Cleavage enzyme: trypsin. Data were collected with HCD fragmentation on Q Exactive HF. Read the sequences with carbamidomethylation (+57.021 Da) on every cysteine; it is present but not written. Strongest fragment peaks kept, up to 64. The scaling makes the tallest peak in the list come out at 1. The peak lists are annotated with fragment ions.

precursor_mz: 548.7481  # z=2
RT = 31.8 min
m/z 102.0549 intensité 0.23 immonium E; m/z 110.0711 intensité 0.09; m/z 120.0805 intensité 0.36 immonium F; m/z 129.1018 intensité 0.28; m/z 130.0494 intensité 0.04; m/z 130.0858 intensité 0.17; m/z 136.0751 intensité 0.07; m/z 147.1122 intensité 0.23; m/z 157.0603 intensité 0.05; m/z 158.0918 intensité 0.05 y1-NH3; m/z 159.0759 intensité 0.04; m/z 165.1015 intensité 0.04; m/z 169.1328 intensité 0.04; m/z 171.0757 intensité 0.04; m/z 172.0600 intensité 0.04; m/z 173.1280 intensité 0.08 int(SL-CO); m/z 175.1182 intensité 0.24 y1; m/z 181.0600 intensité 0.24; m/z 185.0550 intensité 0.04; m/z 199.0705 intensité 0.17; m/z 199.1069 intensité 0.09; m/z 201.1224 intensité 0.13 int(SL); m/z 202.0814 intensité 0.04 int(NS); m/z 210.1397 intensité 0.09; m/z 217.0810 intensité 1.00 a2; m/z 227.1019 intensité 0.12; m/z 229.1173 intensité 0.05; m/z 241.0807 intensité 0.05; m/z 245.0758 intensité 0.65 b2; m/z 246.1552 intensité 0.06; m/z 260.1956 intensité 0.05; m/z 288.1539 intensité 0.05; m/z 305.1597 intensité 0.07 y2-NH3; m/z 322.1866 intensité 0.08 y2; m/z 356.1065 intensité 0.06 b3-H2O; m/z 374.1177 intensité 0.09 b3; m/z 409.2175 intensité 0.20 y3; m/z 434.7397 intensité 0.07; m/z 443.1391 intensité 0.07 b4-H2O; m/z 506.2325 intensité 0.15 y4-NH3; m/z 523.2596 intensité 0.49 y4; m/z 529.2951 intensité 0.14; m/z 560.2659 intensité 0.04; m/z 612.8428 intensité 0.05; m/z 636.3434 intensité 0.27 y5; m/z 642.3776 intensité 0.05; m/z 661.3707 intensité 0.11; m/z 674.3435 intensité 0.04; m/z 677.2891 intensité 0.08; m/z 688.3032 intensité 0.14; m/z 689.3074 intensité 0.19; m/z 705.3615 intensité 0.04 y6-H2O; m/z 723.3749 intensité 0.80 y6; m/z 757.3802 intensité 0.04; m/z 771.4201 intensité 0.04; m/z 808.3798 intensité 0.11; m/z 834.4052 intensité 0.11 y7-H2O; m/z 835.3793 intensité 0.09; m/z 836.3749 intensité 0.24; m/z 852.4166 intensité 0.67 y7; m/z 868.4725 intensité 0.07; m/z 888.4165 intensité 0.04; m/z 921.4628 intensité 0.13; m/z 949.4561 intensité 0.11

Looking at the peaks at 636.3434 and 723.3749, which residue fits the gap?
Observed difference: 87.0315. Matching residue: serine (S). Residue mass: 87.0320.

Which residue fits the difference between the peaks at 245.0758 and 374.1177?
A difference of 129.0419 is observed; it matches glutamate (E), residue mass 129.0426.

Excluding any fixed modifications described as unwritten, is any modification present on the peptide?
No modifications to list.

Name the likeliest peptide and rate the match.
DEESLNSFR
Assignment confidence: almost certain